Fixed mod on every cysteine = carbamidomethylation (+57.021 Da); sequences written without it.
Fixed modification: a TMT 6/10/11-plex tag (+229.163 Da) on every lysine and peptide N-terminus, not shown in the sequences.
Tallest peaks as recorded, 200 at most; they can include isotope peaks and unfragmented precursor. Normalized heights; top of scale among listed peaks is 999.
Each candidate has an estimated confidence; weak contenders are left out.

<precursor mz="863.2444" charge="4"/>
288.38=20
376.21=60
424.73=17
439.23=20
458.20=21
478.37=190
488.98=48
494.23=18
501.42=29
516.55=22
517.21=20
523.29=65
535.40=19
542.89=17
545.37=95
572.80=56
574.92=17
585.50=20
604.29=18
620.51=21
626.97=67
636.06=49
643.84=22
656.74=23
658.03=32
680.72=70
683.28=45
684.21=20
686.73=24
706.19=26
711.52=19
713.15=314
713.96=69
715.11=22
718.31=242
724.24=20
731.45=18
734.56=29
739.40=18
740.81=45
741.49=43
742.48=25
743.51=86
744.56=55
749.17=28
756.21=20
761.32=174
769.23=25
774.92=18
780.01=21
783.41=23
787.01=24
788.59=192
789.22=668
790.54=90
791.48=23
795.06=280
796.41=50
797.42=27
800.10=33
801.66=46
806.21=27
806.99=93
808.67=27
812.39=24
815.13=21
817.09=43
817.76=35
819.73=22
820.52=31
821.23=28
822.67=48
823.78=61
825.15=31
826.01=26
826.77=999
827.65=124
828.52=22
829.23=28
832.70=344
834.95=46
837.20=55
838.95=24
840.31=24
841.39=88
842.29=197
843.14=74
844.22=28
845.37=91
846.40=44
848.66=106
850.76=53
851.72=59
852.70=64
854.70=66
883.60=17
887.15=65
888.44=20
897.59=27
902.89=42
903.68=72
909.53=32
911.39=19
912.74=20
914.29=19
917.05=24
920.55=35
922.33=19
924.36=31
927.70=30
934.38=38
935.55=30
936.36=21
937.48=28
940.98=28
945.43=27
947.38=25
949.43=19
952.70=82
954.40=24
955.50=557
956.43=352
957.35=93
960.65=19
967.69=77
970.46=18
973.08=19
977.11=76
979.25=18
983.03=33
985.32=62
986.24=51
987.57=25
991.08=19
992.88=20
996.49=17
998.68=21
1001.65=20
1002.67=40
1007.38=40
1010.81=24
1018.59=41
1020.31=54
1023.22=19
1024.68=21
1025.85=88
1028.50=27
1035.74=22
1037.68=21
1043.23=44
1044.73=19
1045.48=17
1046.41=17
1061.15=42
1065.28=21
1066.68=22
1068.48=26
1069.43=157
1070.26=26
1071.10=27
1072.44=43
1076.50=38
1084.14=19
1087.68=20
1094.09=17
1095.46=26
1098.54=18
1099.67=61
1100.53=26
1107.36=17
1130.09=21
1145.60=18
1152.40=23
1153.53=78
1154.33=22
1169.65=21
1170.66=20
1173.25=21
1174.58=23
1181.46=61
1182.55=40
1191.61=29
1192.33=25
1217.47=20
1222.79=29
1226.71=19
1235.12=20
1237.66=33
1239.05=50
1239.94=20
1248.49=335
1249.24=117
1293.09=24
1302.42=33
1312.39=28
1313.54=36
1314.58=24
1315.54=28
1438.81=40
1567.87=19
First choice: VPTAIHQLYLDSNKIETIPN[+0.9840]GYFK
Confidence: 95%
Molecular formula: C152[13C]12H256N33[15N]3O44
Monoisotopic mass: 3448.9215 Da
Precursor error: +7.8 ppm
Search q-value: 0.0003
Protein: Prolargin (PRELP, P51888)
Species: Homo sapiens
Peak labels:
478.37 → y6^2
545.37 → b8^2
718.31 → b15^3
743.51 → y4
761.32 → b16^3
795.06 → b17^3
832.70 → b18^3 or b13-H2O^2
841.39 → b13^2 or y5-NH3
848.66 → b6
955.50 → y6
956.43 → y6 isotope
1025.85 → b23^3
1169.65 → y8
1248.49 → b18^2

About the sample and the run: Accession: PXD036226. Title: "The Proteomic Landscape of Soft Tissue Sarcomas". Species: Homo sapiens. Recorded for this sample: material: formalin-fixed paraffin-embedded tumour tissue; clinical group: soft tissue sarcoma; mixed: 10 sarcoma patient samples plus pooled reference; fraction: high-pH fraction 04. The enzyme used for digestion was trypsin. Acquired on Orbitrap Fusion Lumos with CID. Fragments were measured at unit resolution, so match them within 0.5 m/z.